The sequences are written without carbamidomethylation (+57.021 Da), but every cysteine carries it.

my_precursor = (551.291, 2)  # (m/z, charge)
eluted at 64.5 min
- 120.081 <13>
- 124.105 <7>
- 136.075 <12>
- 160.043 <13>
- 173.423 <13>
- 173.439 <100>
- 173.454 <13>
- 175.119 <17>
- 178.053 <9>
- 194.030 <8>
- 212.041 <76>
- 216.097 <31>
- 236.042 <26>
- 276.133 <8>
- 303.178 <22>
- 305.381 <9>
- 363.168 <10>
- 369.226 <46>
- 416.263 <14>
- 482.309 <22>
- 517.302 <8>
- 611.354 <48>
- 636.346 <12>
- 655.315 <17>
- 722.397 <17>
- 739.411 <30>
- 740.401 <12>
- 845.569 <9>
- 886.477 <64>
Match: SQFQELPPR
Confidence in the match: almost certain, 99%
Elemental formula: C49H76N14O15
Monoisotopic mass: 1100.5615 Da
Matched intensity: 45%
Bond coverage: 6 of 8
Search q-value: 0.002
Measured neutral mass: 1100.567 Da
Fragment assignments:
- 120.081: F immonium
- 175.119: y1+
- 216.097: b2+
- 276.133: internal QF
- 363.168: b3+
- 369.226: y3+
- 482.309: y4+
- 611.354: y5+
- 722.397: y6-NH3+
- 739.411: y6+
- 886.477: y7+

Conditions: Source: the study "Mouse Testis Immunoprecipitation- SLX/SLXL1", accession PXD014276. The sample derives from Mus musculus. Sample conditions: material: testis lysate; treatment: SLX/SLXL1 antibody immunoprecipitation. Peptides were generated by digestion with trypsin. For these spectra the fragmentation method was HCD.